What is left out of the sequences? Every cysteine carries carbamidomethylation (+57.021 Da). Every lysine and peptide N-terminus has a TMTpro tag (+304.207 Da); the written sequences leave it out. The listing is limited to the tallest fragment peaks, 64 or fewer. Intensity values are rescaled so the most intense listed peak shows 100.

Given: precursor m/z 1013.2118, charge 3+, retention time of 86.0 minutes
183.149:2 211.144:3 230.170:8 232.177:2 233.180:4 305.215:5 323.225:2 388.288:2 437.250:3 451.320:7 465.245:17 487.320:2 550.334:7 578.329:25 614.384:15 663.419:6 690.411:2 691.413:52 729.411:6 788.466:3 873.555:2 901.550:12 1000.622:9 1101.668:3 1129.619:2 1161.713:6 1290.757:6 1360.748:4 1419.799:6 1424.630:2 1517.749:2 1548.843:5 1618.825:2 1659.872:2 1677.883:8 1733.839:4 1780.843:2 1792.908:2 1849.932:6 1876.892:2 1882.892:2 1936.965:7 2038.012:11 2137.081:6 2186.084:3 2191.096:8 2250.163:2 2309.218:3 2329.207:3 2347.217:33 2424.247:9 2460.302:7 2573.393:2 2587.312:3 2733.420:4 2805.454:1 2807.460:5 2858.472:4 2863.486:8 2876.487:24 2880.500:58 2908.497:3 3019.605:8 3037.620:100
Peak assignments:
precursor 3037.62
b3 691.41
y15 2347.22
b2 578.33
b1 465.25
y2 614.38
b5 901.55
y12 2038.01
b16 2424.25
b6 1000.62
y8 1677.88
y16 2460.30
y1 451.32
a2 550.33
y11 1936.97
y4 1161.71
y3 729.41
y13 2137.08
a3 663.42
y5 1290.76
y10 1849.93
y6 1419.80
tag ion 305.22
y7 1548.84
b10 1360.75
y15-H2O 2329.21
b7 1101.67
b15 2309.22
b4 788.47
internal-LP 211.14
b17 2587.31
a1 437.25
a5 873.56
b12 1618.83
y9 1792.91
y14 2250.16
y8-H2O 1659.87
internal-LP-CO 183.15
y17 2573.39
First choice: CILPLVTSGDEEEEKDYK
Chance of being right: 99%
Modified residues: only the fixed ones; Error: -0.4 ppm; Explained intensity: 72%; Bond coverage: 17 of 17; Protein: Endoplasmic reticulum lectin (Erlec1, A6JQD3); Residues: 79-96; Order not shown by the fragments: none

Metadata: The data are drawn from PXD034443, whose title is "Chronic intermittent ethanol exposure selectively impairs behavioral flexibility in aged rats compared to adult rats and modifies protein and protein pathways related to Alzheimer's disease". Species: Rattus norvegicus. Sample conditions: material: hippocampus; time: young adult (8 weeks old at start); tmt mix: ethanol gavage and water gavage rats; fraction: 3. Enzyme used for proteolysis: trypsin. The instrument in this experiment was Q Exactive HF.